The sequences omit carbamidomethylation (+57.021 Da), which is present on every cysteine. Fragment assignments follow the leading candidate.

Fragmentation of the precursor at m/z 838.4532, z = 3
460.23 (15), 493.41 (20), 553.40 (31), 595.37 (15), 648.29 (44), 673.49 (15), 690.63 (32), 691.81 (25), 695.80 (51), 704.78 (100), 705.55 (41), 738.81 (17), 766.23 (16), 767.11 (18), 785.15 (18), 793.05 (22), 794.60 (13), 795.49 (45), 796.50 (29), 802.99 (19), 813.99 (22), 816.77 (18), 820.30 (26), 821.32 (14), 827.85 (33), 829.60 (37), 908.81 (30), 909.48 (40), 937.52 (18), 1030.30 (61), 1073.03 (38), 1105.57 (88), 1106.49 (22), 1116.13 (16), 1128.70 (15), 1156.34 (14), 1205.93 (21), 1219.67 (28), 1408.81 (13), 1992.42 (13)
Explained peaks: 909.48 [y9+]; 1105.57 [y11+]; 553.40 [y11++]; 1156.34 [y21++]; 690.63 [b6+]; 648.29 [b11++]; 1408.81 [b12+]; 704.78 [b12++]; 802.99 [b14++]; 908.81 [b16++]; 937.52 [b17++]; 1073.03 [b20++]; 695.80 [b12-H2O++]; 1128.70 [b21-H2O++]; 1106.49 [y11+ isotope]
Matches:
- AMESHK[Label:13C(6)]DEFTIIPVLVGALSESK[Label:13C(6)], good, 90%
Calculated monoisotopic mass: 2512.3286 Da | Backbone bonds with an ion: 8 of 22 | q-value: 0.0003 | Organism: Mus musculus | Residues whose order the peaks leave open: A1-M2, E3-K6, D7-I11, P13-V14, L15-V16, A18-S20, E21-K23

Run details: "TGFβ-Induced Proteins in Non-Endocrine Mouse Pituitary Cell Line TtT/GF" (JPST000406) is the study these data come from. Source species: Mus musculus. The sample: strain: TtT/GF; material: cultured cells; silac mix: vehicle (light) and SB431542 TGFβ receptor I inhibitor (heavy); fraction: fraction 5. Proteolysis was carried out with trypsin. Measured on LTQ Orbitrap. Fragment m/z values are accurate only to about 0.5.